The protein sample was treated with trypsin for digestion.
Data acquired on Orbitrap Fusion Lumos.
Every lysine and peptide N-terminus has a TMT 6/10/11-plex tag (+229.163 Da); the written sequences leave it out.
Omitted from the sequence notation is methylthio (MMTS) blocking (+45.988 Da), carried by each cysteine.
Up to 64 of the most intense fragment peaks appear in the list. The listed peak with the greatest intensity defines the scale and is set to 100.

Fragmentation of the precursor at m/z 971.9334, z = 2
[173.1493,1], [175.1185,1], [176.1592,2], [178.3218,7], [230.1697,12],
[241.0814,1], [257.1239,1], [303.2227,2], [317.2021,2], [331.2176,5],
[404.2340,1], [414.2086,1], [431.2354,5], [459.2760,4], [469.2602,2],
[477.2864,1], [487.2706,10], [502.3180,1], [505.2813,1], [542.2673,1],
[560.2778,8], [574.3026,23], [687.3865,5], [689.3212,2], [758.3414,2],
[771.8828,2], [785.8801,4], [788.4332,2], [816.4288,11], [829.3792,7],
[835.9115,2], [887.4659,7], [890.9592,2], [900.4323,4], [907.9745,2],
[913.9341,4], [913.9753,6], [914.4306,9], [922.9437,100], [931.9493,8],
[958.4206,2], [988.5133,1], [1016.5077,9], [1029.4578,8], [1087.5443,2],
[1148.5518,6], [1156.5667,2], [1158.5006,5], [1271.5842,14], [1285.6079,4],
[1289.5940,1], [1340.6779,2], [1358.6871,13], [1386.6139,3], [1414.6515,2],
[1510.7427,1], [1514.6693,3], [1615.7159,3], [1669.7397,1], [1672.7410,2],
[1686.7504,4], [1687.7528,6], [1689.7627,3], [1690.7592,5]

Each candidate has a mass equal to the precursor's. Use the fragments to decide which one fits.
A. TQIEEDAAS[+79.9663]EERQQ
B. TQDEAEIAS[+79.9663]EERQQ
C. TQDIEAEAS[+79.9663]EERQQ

C, that is, TQDIEAEAS[+79.9663]EERQQ. Matched b and y ions per candidate: 7 for A, 8 for B and 11 for C.

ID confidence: 99%
Assigned peaks:
m/z 922.9437: p-H3PO4^2
m/z 574.3026: b3
m/z 1271.5842: y11-H3PO4
m/z 230.1697: tag ion
m/z 816.4288: b5
m/z 1016.5077: b7
m/z 560.2778: y4
m/z 1029.4578: y9-H3PO4
m/z 829.3792: y7-H3PO4
m/z 887.4659: b6
m/z 331.2176: b1
m/z 1158.5006: y10-H3PO4
m/z 431.2354: y3
m/z 687.3865: b4
m/z 785.8801: b12-H3PO4^2
m/z 459.2760: b2
m/z 1285.6079: b10-H3PO4
m/z 1514.6693: y13-H3PO4
m/z 1386.6139: y12-H3PO4
m/z 303.2227: a1
m/z 1087.5443: b8
m/z 1156.5667: b9-H3PO4
m/z 1414.6515: b11-H3PO4
m/z 689.3212: y5
m/z 958.4206: y8-H3PO4
m/z 758.3414: y6-H3PO4
m/z 788.4332: a5
m/z 988.5133: a7
m/z 414.2086: y3-NH3
m/z 542.2673: y4-H2O
m/z 257.1239: y2-H2O